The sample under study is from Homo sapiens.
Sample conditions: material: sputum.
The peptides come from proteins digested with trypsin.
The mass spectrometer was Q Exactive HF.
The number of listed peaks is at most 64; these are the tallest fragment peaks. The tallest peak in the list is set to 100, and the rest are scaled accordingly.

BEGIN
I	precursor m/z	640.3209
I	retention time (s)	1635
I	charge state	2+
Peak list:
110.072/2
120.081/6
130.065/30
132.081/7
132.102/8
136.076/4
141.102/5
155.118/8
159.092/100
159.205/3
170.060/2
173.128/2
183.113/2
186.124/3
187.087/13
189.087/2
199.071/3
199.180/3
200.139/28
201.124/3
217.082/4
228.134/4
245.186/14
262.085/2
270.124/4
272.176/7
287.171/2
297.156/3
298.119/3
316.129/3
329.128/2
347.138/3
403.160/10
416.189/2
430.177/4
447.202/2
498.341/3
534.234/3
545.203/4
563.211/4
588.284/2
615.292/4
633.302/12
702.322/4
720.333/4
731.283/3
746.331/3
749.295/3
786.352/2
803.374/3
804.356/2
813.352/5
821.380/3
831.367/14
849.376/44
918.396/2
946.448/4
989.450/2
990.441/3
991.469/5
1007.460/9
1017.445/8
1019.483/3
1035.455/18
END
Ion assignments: 132.102 y1 | 159.092 imm. W | 186.124 b1 | 189.087 SE-CO internal | 199.071 SE-H2O internal | 217.082 SE internal | 245.186 y2 | 262.085 TC[Carbamidomethyl] internal | 287.171 b2 | 298.119 EW-H2O internal | 316.129 EW internal | 329.128 C[Carbamidomethyl]SV-H2O internal | 347.138 C[Carbamidomethyl]SV internal | 403.160 SEW internal | 416.189 b7-H2O++ | 430.177 b3-NH3 | 447.202 b3 | 534.234 b4 | 615.292 b5-H2O | 633.302 b5 | 702.322 b6-H2O | 720.333 b6 | 821.380 a7 | 831.367 b7-H2O | 849.376 b7 | 1007.460 a8 | 1017.445 b8-H2O | 1035.455 b8
Putative peptide: [Carbamidomethyl]-KTC[Carbamidomethyl]SVSEWII
Reliability: 0.85
Other candidates: other 0.15
Mods: carbamidomethylation on the N-terminus and carbamidomethylation on C3 | Precursor mass error: -0.5 ppm | Bond coverage: 9 of 9 | Protein's organism: Homo sapiens | Observed mass: 1278.627 Da